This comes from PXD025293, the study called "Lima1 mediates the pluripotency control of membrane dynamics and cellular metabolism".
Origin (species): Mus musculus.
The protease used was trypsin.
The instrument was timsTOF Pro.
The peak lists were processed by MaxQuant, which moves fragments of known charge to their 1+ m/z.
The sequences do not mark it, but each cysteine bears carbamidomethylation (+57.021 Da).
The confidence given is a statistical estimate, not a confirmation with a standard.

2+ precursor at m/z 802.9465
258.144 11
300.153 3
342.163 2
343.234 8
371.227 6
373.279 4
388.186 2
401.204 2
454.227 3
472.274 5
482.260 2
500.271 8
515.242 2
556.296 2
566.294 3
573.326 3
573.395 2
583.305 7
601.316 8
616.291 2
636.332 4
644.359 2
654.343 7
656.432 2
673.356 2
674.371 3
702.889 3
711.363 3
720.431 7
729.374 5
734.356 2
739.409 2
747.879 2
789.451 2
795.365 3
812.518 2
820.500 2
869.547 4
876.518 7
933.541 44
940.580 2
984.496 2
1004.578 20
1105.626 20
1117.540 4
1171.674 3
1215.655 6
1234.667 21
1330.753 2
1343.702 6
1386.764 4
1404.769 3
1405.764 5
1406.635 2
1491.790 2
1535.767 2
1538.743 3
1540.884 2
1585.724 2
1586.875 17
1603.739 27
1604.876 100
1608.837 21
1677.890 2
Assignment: SLGLETAGGVM[Oxidation]TVLIK (confidence 50%) / SLGIETAGGVM[Oxidation]TVLIK (confidence 50%)
These differ only by I and L, which have the same mass.
Peaks accounted for, assuming the first: 258.144 b3; 300.153 int. GLE; 343.234 a4; 371.227 b4; 373.279 y3; 401.204 int. GLET; 472.274 a5; 482.260 b5-H2O; 500.271 b5; 573.326 a6; 573.395 y5; 583.305 b6-H2O; 601.316 b6; 654.343 b7-H2O; 656.432 y6-CH4SO; 702.889 y14++; 711.363 b8-H2O; 720.431 y6; 729.374 b8; 812.518 y8-CH4SO; 869.547 y9-CH4SO; 876.518 y8; 933.541 y9; 940.580 y10-CH4SO; 1004.578 y10; 1105.626 y11; 1234.667 y12; 1386.764 y14-H2O; 1404.769 y14